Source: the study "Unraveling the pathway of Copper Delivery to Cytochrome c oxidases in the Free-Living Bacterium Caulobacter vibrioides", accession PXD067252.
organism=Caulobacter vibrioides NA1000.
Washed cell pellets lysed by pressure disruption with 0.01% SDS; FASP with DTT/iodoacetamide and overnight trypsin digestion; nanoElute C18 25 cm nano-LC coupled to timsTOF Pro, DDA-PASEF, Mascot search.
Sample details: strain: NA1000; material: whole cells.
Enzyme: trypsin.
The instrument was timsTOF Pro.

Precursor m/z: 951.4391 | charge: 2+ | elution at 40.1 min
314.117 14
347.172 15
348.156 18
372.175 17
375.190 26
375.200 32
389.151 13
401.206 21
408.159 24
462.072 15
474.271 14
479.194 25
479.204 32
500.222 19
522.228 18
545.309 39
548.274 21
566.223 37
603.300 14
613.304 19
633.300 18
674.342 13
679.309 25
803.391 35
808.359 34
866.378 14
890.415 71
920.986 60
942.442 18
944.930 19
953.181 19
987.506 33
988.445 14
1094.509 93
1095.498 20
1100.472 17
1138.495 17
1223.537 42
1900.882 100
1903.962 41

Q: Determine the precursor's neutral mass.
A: The neutral mass is 1900.864 Da, from (m/z − 1.00728) × 2.

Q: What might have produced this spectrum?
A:
* MFEASLEGFSEEAVAER - 90%

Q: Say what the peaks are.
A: 1094.509 y10 | 890.415 y8 | 1223.537 y11 | 545.309 y5 | 566.223 b5 | 803.391 y7 | 808.359 b7 | 375.200 y3 | 479.194 b4 | 679.309 b6 | 408.159 b3 | 942.442 prec-H2O++ | 348.156 FEA internal | 474.271 y4 | 674.342 y6

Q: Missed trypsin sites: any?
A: Count: 0.

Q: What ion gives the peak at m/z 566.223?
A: m/z 566.223 corresponds to b5, i.e. the first 5 residues (MFEAS), charge 1+.

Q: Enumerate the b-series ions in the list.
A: b3, b4, b5, b6 and b7.